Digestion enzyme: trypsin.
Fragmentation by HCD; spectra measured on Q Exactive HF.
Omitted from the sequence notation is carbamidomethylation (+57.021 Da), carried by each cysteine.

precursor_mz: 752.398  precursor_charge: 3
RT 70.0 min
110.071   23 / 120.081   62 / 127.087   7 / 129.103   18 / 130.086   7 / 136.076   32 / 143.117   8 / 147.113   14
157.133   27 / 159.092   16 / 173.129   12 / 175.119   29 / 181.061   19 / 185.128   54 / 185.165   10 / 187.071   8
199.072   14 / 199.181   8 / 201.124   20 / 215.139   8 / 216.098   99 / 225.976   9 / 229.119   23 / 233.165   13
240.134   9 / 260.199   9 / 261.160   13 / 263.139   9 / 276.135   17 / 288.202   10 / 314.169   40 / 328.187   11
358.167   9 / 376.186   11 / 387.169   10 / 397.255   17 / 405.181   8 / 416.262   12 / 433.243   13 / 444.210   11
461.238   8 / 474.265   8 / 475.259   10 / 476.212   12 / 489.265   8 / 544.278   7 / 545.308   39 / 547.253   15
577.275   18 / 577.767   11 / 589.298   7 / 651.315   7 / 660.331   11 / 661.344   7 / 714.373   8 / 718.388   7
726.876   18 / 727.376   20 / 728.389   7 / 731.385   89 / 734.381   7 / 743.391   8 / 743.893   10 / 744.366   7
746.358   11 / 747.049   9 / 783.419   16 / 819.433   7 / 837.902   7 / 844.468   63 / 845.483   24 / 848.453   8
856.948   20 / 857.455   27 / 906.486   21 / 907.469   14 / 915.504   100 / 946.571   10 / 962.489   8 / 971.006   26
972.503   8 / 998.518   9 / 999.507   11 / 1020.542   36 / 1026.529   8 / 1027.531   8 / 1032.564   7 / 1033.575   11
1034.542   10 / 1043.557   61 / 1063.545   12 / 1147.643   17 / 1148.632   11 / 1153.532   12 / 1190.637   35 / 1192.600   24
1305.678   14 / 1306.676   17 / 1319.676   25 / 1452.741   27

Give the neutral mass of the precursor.
First m/z − 1.00728, then × 3: 2254.172 Da.

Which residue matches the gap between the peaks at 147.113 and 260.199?
Delta = 113.086; match: leucine or isoleucine (L/I) (residue mass 113.084).

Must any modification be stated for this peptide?
No reportable modification.

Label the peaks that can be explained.
y1 147.113 | y2 260.199 | y3 397.255 | y9 1063.545 | y10 1192.600 | y11 1305.678 | y12 1452.741 | y12^2+ 726.876 | y13^2+ 783.419 | y14^2+ 856.948 | y15^2+ 906.486 | y16^2+ 971.006 | y17^2+ 1020.542 | b2 216.098 | b4 444.210 | y1-18 129.103 | y1-17 130.086 | y16-17^2+ 962.489 | b2-17 199.072 | int. VEV 328.187 | int. EVF 376.186 | H immonium 110.071 | F immonium 120.081 | y12^2+ iso1 727.376 | y14^2+ iso1 857.455 | y11 iso1 1306.676

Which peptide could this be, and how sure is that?
SQVEVFIFLEDDHSLVHLK
P(correct): 0.99
Further peaks fit a co-eluting peptide: LAEFQALWEQIR/2 at m/z 752.40, with y1 175.119 | b2 185.128 | y2 288.202 | b3 314.169 | y3 416.262 | b4 461.238 | b5 589.298 | b6 660.331 | y5 731.385 | y6 844.468 | y7 915.504 | y8 1043.557 | y9 1190.637 | y10 1319.676